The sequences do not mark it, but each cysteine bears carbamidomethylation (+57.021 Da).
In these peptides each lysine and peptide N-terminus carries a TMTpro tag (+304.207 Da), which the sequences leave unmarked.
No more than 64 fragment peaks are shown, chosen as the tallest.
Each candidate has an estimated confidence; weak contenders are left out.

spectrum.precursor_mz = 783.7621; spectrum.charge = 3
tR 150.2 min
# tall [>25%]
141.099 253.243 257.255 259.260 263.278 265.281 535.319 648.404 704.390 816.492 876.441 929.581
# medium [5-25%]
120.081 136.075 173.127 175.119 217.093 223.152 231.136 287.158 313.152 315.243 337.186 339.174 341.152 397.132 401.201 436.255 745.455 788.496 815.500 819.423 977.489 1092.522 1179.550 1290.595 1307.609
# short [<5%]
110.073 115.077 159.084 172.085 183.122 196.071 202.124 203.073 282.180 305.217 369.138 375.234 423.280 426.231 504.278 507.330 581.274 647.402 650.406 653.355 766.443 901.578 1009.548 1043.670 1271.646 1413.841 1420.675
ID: MVIPALIQSDTGDSLEVTR (confidence 99%)
Modifications: only the fixed ones
Share of listed intensity explained: 49%
Cleavages seen: 16 of 18
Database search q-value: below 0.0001
Stretches of unproven order: S14-L15, V17-T18
Peak labels: [(175.12, "y1"), (282.18, "internal-IPA"), (375.23, "y3"), (436.26, "b1"), (504.28, "y4"), (507.33, "a2"), (535.32, "b2"), (581.27, "y11-H2O^2"), (648.40, "b3"), (704.39, "y6"), (745.46, "b4"), (788.50, "a5"), (816.49, "b5"), (819.42, "y7"), (876.44, "y8"), (929.58, "b6"), (977.49, "y9"), (1092.52, "y10"), (1179.55, "y11"), (1290.60, "y12-NH3"), (1307.61, "y12"), (1420.68, "y13")]

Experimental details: The specimen is from Cricetulus griseus. The study examines how S-sulfocysteine, a cysteine derivative used in feeds, is taken up and metabolized by antibody-producing CHO-K1 GS cells during a fed-batch process. Cells fed cysteine or S-sulfocysteine were sampled over culture days for metabolomics and TMT-based proteomics. These runs are high-pH fractions of one TMT-multiplexed day-10 proteome sample. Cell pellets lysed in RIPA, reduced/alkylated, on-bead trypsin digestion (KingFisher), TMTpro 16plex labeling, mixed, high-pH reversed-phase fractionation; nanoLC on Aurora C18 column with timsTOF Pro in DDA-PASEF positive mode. Conditions of this sample: run type: fraction series; strain: CHO-K1 GS; material: cells; extract: tryptic peptides, high pH reversed-phase fraction; fraction: fraction 3. Enzyme: trypsin. Data acquired on timsTOF Pro.